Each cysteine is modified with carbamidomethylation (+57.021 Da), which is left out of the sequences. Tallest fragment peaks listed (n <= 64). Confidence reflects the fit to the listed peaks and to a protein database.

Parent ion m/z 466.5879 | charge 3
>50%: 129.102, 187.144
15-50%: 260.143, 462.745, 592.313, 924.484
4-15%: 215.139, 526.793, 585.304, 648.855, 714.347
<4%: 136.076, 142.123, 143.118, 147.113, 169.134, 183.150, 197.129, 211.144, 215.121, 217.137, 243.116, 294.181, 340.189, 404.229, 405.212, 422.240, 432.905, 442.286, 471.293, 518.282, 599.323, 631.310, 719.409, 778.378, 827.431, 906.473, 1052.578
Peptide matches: {"TIMKPLEYQFK": "confident, 99%"}
PTMs: none
Elemental formula: C66H104N14O17S
Monoisotopic mass: 1396.7425 Da
Mass error: -0.4 ppm
Share of listed intensity explained: 94%
Peaks accounted for:
y1-H2O+ 129.10
imm Y 136.08
y1+ 147.11
internal-PL-CO 183.15
a2+ 187.14
b2-H2O+ 197.13
internal-PL 211.14
b2+ 215.14
internal-MK 260.14
y2+ 294.18
internal-PLE 340.19
y3-H2O+ 404.23
y3-NH3+ 405.21
y3+ 422.24
y10+++ 432.91
y7++ 462.75
y8-NH3++ 518.28
y8++ 526.79
y4+ 585.30
y9++ 592.31
internal-PLEYQ 631.31
y10++ 648.86
y5+ 714.35
internal-PLEYQF 778.38
y6+ 827.43
y7-H2O+ 906.47
y7+ 924.48
y8+ 1052.58

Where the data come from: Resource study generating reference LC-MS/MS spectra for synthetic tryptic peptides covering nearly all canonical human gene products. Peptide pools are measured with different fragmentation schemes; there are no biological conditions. Experimental condition: run type: standard. The fragments were produced by HCD. Origin: chemical peptide synthesis.